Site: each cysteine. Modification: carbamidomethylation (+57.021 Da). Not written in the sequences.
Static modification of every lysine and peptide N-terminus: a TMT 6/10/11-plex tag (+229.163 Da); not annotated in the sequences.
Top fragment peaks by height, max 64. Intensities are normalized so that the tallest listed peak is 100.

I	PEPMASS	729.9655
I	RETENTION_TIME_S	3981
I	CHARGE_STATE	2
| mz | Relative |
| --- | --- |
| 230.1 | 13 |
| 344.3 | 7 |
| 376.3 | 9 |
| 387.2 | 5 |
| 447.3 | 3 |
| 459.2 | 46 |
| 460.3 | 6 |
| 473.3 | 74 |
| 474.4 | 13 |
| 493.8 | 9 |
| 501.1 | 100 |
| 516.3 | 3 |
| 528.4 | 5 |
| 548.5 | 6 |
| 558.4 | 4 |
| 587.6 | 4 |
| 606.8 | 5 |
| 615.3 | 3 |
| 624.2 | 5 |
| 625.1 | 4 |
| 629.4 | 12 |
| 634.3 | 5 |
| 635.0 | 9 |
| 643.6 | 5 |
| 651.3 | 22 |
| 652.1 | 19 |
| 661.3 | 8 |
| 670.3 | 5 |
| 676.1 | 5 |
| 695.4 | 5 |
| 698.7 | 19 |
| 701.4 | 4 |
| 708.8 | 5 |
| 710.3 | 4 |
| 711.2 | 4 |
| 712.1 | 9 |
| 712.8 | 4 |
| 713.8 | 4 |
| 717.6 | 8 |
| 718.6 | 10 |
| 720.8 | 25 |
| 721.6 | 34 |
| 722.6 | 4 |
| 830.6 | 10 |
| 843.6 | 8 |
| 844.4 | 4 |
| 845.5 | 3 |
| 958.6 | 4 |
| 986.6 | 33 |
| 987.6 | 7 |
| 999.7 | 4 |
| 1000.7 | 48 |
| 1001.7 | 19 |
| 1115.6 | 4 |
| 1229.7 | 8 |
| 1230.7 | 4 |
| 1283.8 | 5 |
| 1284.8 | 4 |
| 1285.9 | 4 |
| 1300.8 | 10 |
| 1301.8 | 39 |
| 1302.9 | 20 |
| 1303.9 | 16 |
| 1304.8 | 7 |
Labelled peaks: {"y(1)": 376.3, "y(2)": 473.3, "y(3)": 830.6, "y(5)": 1000.7, "y(5) 2+": 501.1, "y(6) 2+": 558.4, "b(1)": 344.3, "b(2)": 459.2, "b(3)": 516.3, "b(4)": 629.4, "b(5)": 986.6, "b(5) 2+": 493.8, "a(5)": 958.6, "prec-H2O 2+": 720.8, "b(2) M+1": 460.3, "y(2) M+1": 474.4, "b(5) M+1": 987.6, "y(5) M+1": 1001.7}
Likeliest peptide: NDGLKPK 98%
PTMs: only the fixed ones; Matched intensity: 53%; Cleavages seen: 6 of 6; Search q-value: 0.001; Protein: Activity-dependent neuroprotector homeobox protein (ADNP, Q9H2P0); Location: 149-155; Protein's organism: Homo sapiens; Residues the ladder does not order: none

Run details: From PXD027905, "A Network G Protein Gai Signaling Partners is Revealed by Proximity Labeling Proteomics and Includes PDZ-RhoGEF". Source organism: Homo sapiens. The enzyme used for digestion was trypsin. Instrument used: Orbitrap Fusion. Fragmentation used: CID. Fragment masses are of low resolution, good to about 0.5 m/z.